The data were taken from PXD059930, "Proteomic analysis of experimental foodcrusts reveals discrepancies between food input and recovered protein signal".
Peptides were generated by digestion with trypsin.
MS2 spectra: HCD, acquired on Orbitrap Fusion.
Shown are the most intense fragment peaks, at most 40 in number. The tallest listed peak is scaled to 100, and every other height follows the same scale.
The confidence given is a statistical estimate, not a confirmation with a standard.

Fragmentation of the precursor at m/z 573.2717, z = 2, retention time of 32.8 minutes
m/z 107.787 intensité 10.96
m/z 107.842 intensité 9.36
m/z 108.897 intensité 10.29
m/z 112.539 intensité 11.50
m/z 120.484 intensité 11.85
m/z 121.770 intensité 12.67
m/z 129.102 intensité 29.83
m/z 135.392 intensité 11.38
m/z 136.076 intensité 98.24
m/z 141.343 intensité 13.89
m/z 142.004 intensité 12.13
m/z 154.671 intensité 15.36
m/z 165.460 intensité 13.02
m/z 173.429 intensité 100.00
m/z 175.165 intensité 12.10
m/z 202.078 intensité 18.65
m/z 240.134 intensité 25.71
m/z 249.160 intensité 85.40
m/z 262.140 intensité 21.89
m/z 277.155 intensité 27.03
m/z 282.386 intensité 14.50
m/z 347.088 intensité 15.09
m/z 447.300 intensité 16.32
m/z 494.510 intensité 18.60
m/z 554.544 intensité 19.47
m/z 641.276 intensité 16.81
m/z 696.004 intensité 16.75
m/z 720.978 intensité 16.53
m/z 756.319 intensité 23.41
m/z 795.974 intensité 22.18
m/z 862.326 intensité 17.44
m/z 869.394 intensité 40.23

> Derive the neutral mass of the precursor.
Computed: 1144.529 Da. Method: (m/z − 1.00728) × 2.

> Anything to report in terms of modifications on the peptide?
No reportable modification.

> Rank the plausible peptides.
LYIDSYEKD (confidence 0.99)

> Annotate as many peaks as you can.
immonium Y = 136.076, a2+ = 249.160, y7+ = 869.394, b2+ = 277.155, y6+ = 756.319, y2+ = 262.140, y5+ = 641.276